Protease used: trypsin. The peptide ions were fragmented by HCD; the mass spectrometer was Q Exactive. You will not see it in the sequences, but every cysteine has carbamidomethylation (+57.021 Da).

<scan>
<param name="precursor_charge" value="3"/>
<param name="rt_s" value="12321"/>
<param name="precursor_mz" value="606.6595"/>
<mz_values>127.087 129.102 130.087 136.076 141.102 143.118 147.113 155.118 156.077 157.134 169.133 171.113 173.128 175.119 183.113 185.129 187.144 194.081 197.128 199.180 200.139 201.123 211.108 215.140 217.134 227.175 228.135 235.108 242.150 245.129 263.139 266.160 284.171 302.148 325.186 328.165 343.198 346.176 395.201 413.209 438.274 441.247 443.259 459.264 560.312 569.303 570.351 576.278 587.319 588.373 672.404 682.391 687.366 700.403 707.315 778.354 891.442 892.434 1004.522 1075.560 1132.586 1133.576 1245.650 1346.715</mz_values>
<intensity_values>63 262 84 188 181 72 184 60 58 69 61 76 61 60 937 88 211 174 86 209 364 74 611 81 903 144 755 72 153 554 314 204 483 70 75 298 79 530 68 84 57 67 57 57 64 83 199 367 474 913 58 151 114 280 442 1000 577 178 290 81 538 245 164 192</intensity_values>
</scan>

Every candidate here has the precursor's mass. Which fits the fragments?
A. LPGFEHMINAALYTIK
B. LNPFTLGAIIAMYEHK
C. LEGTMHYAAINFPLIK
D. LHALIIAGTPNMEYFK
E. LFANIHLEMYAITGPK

Answer: B

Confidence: almost certain, 99%
Explained peaks: 147.113 y1; 284.171 y2; 413.209 y3; 576.278 y4; 707.315 y5; 778.354 y6; 891.442 y7; 1004.522 y8; 1075.560 y9; 1132.586 y10; 1245.650 y11; 1346.715 y12; 228.135 b2; 325.186 b3; 129.102 y1-H2O; 130.087 y1-NH3; 266.160 y2-H2O; 395.201 y3-H2O; 211.108 b2-NH3; 200.139 a2; 143.118 internal LG-CO; 157.134 internal AI-CO; 171.113 internal LG; 185.129 internal AI; 187.144 internal TL-CO; 197.128 internal TL-H2O; 199.180 internal II-CO; 215.140 internal TL; 217.134 internal PF-CO; 227.175 internal II; 242.150 internal LGA; 245.129 internal PF; 328.165 internal PFT-H2O; 343.198 internal TLGA; 346.176 internal PFT; 587.319 internal PFTLGA; 136.076 immonium Y